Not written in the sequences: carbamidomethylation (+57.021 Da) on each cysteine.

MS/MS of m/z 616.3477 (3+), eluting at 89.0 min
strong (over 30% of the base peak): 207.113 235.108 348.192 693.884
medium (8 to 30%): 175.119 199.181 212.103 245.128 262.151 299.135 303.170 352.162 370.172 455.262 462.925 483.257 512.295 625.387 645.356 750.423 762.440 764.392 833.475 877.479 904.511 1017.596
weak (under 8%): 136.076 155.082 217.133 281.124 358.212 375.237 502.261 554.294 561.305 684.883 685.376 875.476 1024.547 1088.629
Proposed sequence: SFILPGGSALAAHLHLSR
Probability: 99%
Chemical formula: C84H135N25O22
Monoisotopic mass: 1846.0214 Da
Share of listed intensity explained: 82%
Bonds covered: 13 of 17
Measured neutral mass: 1846.021 Da
Assigned peaks:
  155.082 int PG
  175.119 y1
  207.113 a2
  212.103 int PGG
  235.108 b2
  245.128 y2-NH3
  262.151 y2
  299.135 int PGGS
  348.192 b3
  358.212 y3-NH3
  370.172 int PGGSA
  375.237 y3
  483.257 int PGGSAL
  512.295 y4
  645.356 y13^2
  684.883 y14-H2O^2
  685.376 y14-NH3^2
  693.884 y14^2
  750.423 y15^2
  762.440 y6
  833.475 y7
  904.511 y8
  1017.596 y9
  1088.629 y10

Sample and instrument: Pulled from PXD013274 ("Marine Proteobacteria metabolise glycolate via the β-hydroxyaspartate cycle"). Material from Paracoccus denitrificans PD1222 was analysed. Sample conditions: strain: PD1222; material: cells; time: mid-exponential phase; extract: SDS lysate, tryptic peptides (SP3). Digestion of the proteins employed trypsin. MS used: Q Exactive.